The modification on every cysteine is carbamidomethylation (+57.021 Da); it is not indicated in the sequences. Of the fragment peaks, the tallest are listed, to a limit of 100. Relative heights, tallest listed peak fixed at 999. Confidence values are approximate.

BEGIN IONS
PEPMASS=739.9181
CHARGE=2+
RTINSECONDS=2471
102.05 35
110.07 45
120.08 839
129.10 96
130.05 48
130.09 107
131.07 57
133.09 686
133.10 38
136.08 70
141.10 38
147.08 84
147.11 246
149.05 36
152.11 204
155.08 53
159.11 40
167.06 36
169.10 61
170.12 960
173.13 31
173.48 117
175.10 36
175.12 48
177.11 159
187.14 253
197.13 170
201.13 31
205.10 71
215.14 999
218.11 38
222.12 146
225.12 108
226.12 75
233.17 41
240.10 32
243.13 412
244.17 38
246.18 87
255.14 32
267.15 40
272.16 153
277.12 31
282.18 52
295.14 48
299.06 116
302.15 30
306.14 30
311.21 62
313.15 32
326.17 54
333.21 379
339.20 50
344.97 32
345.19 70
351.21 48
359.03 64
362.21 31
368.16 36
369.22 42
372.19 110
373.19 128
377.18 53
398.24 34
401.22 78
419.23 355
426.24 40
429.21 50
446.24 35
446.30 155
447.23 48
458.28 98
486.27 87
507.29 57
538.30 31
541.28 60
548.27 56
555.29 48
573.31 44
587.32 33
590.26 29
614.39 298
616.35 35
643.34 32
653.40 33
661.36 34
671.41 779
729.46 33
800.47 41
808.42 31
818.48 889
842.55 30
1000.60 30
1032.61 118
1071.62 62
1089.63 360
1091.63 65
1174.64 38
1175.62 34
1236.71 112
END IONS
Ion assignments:
- 102.05: a1+
- 120.08: immonium F
- 129.10: y1-H2O+
- 130.09: y1-NH3+
- 141.10: internal PA-CO
- 147.11: y1+
- 155.08: internal GP
- 169.10: internal PA
- 173.13: internal LS-CO
- 201.13: internal LS
- 205.10: internal FG
- 215.14: a2+
- 225.12: b2-H2O+
- 226.12: internal GPA
- 243.13: b2+
- 244.17: internal GK[hydroxyisobutyryl]-CO
- 246.18: y2+
- 272.16: internal GK[hydroxyisobutyryl]
- 282.18: internal PAL
- 302.15: internal FGP
- 333.21: y3+
- 339.20: internal GPAL
- 362.21: a3+
- 369.22: internal PALS
- 372.19: b3-H2O+
- 373.19: internal FGPA
- 419.23: a4+
- 429.21: b4-H2O+
- 446.30: y4+
- 447.23: b4+
- 614.39: y6+
- 643.34: b5-H2O+
- 653.40: y7-H2O+
- 661.36: b5+
- 671.41: y7+
- 800.47: y8-H2O+
- 818.48: y8+
- 1032.61: y9+
- 1071.62: y10-H2O+
- 1089.63: y10+
- 1236.71: y11+
Peptide candidates:
1) ELFGK[hydroxyisobutyryl]FGPALSVK | high, 90%
Formula: C71H111N15O19; Calculated mass: 1477.8181 Da; Precursor error: +2.4 ppm; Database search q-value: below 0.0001; Source protein: Polyadenylate-binding protein 1 (Pabpc1, P29341); Protein's organism: Mus musculus; Measured neutral mass: 1477.822 Da

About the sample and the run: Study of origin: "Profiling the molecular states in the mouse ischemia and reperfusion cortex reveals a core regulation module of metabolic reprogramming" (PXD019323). Derived from Mus musculus. Brain tissue lysed in 8 M urea, reduced, alkylated, trypsin digested; lactylpeptides enriched with pan anti-lactyllysine antibody beads; nanoLC (EASY-nLC 1000, 15 cm C18) on Q Exactive Plus, DDA top 12. The protease used was trypsin. Which instrument and fragmentation? Q Exactive Plus and HCD.